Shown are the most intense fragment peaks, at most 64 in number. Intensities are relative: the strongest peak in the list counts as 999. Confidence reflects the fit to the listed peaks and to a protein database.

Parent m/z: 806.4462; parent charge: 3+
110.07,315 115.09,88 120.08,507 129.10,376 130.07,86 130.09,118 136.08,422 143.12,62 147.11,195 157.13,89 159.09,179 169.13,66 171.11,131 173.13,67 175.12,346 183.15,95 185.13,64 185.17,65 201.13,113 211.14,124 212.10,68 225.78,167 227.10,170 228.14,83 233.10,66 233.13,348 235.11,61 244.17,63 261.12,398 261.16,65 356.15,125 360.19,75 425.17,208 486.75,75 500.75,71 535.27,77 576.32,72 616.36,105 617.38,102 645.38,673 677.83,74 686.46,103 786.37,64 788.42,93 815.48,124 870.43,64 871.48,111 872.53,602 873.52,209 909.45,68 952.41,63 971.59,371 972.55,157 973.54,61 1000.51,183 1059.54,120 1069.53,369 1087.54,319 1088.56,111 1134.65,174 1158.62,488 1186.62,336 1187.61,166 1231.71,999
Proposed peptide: VREFIPEESVPYVGEALTILR [0.90]
Mods: none; Formula: C111H177N27O33; Monoisotopic mass: 2416.3002 Da; Bond coverage: 11 of 20; Observed mass: 2416.317 Da; Residues the ladder does not order: V1-I5, P6-E7, A16-L20
Fragment ions: y1 (175.12), y6 (686.46), y7 (815.48), y8 (872.53), y9 (971.59), y10 (1134.65), y11 (1231.71), y11++ (616.36), b5 (645.38), b7 (871.48), b8 (1000.51), b8++ (500.75), b9 (1087.54), b10 (1186.62), b2-NH3++ (120.08), b9-H2O (1069.53), b9-H2O++ (535.27), a5 (617.38), a10 (1158.62), int(AL-CO) (157.13), int(IP-CO) (183.15), int(AL) (185.13), int(IP) (211.14), int(PE) (227.10), int(PY-CO) (233.13), int(PY) (261.12), int(PEE) (356.15), int(VPY) (360.19), Imm-Y (136.08)

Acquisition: Protease: trypsin. Ion dissociation was performed by HCD.